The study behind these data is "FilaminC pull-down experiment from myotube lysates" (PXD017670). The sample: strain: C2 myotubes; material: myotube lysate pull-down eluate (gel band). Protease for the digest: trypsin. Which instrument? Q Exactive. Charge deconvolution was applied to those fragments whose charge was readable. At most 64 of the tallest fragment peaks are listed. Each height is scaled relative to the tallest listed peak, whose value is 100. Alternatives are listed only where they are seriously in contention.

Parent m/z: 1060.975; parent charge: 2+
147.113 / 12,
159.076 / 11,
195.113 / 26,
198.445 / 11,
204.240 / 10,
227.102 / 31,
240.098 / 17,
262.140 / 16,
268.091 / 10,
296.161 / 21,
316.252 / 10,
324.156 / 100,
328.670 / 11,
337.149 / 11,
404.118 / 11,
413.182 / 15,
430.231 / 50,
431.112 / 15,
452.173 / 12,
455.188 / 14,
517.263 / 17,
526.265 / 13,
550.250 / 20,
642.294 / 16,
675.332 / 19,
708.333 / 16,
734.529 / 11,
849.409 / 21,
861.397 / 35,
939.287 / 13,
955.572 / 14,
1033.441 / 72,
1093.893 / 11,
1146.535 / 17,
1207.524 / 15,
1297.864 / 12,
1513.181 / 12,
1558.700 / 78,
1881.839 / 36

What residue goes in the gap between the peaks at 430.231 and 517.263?
Delta = 87.032; match: serine (S) (residue mass 87.032).

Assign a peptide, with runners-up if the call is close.
  [-17.0265]-QQPPEPEWIGDGEGTSPADK - 99%

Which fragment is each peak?
147.113: y(1) | 159.076: GT internal | 195.113: PP internal | 227.102: PE internal | 240.098: b(2) | 262.140: y(2) | 324.156: PPE internal | 337.149: b(3) | 413.182: PEW internal | 430.231: y(4) | 517.263: y(5) | 526.265: PEWI internal | 550.250: PPEPE internal | 642.294: b(6)-H2O | 675.332: y(7) | 861.397: y(9) | 1033.441: y(11) | 1146.535: y(12) | 1558.700: y(15) | 1881.839: y(18)